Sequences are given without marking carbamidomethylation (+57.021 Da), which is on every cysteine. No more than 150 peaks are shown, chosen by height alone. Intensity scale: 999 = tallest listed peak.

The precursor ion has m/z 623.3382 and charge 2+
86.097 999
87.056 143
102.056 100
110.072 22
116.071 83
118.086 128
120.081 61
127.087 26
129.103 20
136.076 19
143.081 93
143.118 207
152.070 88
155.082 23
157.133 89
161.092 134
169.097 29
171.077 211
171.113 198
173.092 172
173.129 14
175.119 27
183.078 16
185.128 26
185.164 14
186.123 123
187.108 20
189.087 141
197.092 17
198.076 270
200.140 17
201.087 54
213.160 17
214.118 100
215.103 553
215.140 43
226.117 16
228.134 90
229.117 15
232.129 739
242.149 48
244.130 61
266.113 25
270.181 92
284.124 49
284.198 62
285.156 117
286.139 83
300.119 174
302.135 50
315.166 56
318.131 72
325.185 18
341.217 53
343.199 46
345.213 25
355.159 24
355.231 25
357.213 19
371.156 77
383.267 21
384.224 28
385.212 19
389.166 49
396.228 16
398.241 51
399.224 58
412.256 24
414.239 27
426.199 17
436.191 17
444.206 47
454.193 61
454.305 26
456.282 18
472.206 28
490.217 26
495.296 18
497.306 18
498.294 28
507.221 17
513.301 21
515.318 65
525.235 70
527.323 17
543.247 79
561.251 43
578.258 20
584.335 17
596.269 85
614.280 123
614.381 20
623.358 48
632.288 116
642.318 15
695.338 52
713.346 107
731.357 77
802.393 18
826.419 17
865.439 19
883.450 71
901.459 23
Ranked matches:
#1 STEATAAVLGINV (99%)
Modifications: none | Molecular formula: C53H92N14O20 | Monoisotopic mass: 1244.6612 Da | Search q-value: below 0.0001 | Measured neutral mass: 1244.662 Da | Stretches of unproven order: S1-T2, L9-G10
Fragment assignments:
m/z 86.097: immonium L/I
m/z 87.056: immonium N
m/z 102.056: immonium E
m/z 118.086: y(1)
m/z 143.081: int(AA)
m/z 143.118: int(AV-CO)
m/z 155.082: int(AT-H2O)
m/z 161.092: a(2)
m/z 171.077: b(2)-H2O
m/z 171.113: int(AV)
m/z 173.092: int(AT)
m/z 183.078: int(EA-H2O)
m/z 185.164: int(VL-CO)
m/z 189.087: b(2)
m/z 200.140: int(IN-CO)
m/z 201.087: int(EA)
m/z 213.160: int(VL)
m/z 214.118: y(2)-H2O
m/z 215.103: y(2)-NH3
m/z 226.117: int(ATA-H2O)
m/z 228.134: int(IN)
m/z 232.129: y(2)
m/z 242.149: int(AAV)
m/z 244.130: int(ATA)
m/z 270.181: int(VLG)
m/z 284.124: int(TEA-H2O)
m/z 284.198: int(AVL)
m/z 285.156: int(GIN)
m/z 300.119: b(3)-H2O
m/z 302.135: int(TEA)
m/z 315.166: int(ATAA)
m/z 318.131: b(3)
m/z 341.217: int(AVLG)
m/z 343.199: int(TAAV)
m/z 345.213: y(3)
m/z 371.156: b(4)-H2O
m/z 383.267: int(VLGI)
m/z 384.224: y(4)-H2O
m/z 385.212: y(4)-NH3
m/z 389.166: b(4)
m/z 398.241: int(LGIN)
m/z 472.206: b(5)-H2O
m/z 490.217: b(5)
m/z 498.294: y(5)-NH3
m/z 515.318: y(5)
m/z 561.251: b(6)
m/z 614.280: b(7)-H2O
m/z 614.381: y(6)
m/z 632.288: b(7)
m/z 713.346: b(8)-H2O
m/z 731.357: b(8)
m/z 883.450: b(10)-H2O
m/z 901.459: b(10)

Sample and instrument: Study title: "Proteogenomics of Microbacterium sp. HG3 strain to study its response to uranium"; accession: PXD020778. Species sampled: Microbacterium sp. Experimental condition: strain: HG3. Protease for the digest: trypsin. MS used: Q Exactive HF.